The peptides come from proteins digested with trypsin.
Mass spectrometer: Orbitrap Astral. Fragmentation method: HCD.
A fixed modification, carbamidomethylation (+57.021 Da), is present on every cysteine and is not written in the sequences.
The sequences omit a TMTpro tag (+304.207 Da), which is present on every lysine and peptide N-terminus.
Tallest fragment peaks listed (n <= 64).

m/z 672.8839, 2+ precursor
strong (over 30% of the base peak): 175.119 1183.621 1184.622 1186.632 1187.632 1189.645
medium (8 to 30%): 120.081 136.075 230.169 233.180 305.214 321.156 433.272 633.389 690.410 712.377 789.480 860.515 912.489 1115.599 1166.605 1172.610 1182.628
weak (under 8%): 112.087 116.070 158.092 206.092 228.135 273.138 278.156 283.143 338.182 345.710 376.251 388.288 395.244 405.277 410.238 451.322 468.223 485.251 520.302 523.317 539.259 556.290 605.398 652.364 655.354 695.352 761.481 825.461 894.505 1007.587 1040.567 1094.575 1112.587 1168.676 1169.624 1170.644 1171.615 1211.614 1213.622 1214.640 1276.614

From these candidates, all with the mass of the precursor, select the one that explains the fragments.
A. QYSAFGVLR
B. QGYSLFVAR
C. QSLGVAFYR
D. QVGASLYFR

QSLGVAFYR, listed as C. Count the b and y ions that match: 4 for A, 4 for B, 16 for C and 6 for D.

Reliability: 0.99
What each peak is:
y1	175.119
y2	338.182
y3	485.251
y4	556.290
y5	655.354
y6	712.377
y7	825.461
y8	912.489
b1	433.272
b2	520.302
b3	633.389
b4	690.410
b5	789.480
b6	860.515
b7	1007.587
b8	1170.644
y1-17	158.092
y2-17	321.156
y3-17	468.223
y4-17	539.259
y6-17	695.352
a1	405.277
a3	605.398
a5	761.481
int(GVA)	228.135
immonium R-17	112.087
immonium F	120.081
immonium Y	136.075
tag ion	305.214